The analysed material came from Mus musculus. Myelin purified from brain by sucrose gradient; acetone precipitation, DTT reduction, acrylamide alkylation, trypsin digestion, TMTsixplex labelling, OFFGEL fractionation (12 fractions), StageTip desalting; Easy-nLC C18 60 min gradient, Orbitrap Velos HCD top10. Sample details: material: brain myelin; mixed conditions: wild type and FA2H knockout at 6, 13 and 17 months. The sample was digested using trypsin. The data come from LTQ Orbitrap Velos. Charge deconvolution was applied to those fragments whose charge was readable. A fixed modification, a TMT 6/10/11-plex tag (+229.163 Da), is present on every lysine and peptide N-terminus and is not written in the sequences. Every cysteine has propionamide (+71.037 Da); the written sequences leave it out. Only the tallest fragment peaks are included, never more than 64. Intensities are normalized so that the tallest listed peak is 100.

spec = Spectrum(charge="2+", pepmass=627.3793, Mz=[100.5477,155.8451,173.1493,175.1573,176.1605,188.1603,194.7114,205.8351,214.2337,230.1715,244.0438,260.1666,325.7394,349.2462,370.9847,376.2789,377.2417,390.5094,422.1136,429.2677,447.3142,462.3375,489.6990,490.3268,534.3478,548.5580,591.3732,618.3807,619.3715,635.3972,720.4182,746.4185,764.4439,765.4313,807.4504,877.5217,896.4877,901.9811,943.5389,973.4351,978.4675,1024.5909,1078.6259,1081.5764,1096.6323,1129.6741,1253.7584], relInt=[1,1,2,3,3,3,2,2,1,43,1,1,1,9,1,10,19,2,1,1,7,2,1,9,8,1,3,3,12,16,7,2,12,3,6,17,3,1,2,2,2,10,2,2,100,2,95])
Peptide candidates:
1. FLETSAK	weak
2. FIETSAK	very weak
These differ only by I and L, which have the same mass.
Measured neutral mass: 1252.744 Da
Labelled peaks (best match): 230.1715 = whole tag; 349.2462 = a1; 376.2789 = y1; 377.2417 = b1; 447.3142 = y2; 490.3268 = b2; 534.3478 = y3; 591.3732 = a3; 618.3807 = p-H2O^2; 619.3715 = b3; 635.3972 = y4; 720.4182 = b4; 764.4439 = y5; 807.4504 = b5; 877.5217 = y6; 1253.7584 = p